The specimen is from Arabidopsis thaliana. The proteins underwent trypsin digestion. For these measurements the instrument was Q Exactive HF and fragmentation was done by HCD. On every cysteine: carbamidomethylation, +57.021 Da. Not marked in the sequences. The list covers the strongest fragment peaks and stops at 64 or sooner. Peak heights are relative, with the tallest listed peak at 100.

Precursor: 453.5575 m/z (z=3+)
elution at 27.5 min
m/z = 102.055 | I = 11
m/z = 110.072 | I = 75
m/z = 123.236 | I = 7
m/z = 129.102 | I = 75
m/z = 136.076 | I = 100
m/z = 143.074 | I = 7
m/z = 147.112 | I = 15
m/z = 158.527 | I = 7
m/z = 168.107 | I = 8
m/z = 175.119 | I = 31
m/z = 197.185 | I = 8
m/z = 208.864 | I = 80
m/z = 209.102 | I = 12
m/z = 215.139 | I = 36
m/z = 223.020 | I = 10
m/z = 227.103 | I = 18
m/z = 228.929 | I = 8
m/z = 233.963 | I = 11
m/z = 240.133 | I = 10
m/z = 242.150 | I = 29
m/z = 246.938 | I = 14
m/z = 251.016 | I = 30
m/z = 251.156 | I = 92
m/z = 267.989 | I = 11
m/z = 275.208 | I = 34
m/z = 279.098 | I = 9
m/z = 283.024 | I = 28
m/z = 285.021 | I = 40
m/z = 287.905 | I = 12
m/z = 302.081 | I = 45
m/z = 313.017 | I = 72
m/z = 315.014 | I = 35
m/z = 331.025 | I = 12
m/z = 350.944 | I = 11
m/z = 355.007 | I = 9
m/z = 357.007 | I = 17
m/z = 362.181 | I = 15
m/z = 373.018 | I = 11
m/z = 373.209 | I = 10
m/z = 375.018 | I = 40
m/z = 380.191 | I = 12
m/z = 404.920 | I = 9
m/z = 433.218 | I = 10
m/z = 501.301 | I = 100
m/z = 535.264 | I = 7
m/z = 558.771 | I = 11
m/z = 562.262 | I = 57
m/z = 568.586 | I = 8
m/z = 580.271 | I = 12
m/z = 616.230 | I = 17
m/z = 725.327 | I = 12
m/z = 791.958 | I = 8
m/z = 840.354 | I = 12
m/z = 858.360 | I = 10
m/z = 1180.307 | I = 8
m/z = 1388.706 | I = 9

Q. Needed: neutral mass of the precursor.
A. The expression (m/z − 1.00728) × 3 evaluates to 1357.651 Da.

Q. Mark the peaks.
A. 147.11 is y1 +K | 275.21 is y2 +K | 501.30 is y4 +PE | 251.16 is y4++ | 558.77 is y9++ | 380.19 is b3 +EIH | 580.27 is b5 +AE | 858.36 is b7 +YD | 129.10 is y1-H2O | 242.15 is y4-H2O++ | 362.18 is b3-H2O | 433.22 is b4-H2O | 562.26 is b5-H2O | 725.33 is b6-H2O | 840.35 is b7-H2O | 102.06 is a1 | 215.14 is a2 | 209.10 is int(HA) | 227.10 is int(PE) | 279.10 is int(YD) | 110.07 is immonium H | 136.08 is immonium Y

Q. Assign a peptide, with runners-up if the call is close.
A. EIHAEYDPEKK
Confidence in the match: confident

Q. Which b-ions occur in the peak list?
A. b3, b5 and b7.

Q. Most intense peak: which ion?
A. Ion immonium Y is the peak at m/z 136.076: the immonium ion of tyrosine.